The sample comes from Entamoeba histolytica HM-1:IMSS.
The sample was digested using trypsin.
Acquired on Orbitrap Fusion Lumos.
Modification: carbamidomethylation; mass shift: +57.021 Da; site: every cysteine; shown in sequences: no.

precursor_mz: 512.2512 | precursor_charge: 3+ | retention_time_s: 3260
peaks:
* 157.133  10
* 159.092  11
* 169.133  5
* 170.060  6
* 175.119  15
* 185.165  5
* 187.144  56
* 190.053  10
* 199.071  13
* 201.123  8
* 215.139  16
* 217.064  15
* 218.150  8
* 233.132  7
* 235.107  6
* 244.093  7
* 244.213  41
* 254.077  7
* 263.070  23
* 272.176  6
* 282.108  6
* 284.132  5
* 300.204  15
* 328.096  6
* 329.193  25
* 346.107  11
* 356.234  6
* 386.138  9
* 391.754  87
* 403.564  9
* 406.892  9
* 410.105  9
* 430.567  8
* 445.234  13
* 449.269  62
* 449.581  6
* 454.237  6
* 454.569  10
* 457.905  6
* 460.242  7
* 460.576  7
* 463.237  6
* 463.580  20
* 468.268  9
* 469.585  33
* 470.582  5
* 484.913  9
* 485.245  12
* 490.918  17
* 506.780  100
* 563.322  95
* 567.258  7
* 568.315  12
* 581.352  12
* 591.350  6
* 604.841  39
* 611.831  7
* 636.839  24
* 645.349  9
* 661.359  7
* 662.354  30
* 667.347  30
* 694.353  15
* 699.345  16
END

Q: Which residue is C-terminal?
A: Residue: arginine (R).

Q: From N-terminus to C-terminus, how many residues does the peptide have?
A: Peptide length = 13 residues.

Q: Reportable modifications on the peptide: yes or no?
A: Yes, namely oxidation on M1 and oxidation on M3.

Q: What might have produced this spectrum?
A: M(ox)DM(ox)LDDALLRPGR 99%

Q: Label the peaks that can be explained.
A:
175.119 → y1
199.071 → b2-CH4SO
263.070 → b2
329.193 → y3
346.107 → b3-CH4SO
356.234 → y6²⁺
391.754 → y7²⁺
410.105 → b3
449.269 → y8²⁺
463.237 → y12³⁺
468.268 → y4-NH3
490.918 → precursor-CH4SO³⁺
506.780 → y9²⁺
563.322 → y10²⁺
581.352 → y5-NH3
604.841 → y11-CH4SO²⁺
636.839 → y11²⁺
662.354 → y12-CH4SO²⁺
694.353 → y12²⁺